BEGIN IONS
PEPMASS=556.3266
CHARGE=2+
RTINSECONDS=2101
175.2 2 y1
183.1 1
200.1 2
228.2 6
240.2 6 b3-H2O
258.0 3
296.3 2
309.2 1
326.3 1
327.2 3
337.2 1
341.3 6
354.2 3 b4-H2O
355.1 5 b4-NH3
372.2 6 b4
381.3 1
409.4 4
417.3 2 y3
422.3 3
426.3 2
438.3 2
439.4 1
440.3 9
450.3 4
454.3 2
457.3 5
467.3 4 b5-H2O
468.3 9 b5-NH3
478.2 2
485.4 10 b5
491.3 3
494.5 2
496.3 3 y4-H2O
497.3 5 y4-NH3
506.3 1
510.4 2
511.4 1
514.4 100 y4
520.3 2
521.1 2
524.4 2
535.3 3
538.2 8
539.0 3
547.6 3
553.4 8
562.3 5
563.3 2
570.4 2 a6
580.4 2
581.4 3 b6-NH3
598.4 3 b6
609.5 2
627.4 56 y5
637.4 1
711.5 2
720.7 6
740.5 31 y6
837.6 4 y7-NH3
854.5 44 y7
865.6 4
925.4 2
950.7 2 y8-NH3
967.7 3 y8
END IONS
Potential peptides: {"GSLNLIPLER": 0.99}
Precursor error: -1.0 ppm
Cleavages seen: 7 of 9
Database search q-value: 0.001

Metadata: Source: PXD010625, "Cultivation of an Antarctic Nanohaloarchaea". Sample conditions: run type: fraction series; organism: Candidatus Nanohaloarchaeum antarcticus with Halorubrum lacusprofundi (enrichment co-culture); material: cells (whole cell protein extract); extract: SDS-PAGE gel slice, in-gel trypsin digest; fraction: gel slice 175-315 kDa. For digestion, trypsin was used. Data acquired on Orbitrap Fusion Lumos. MS2 resolution: low (0.5 m/z tolerance).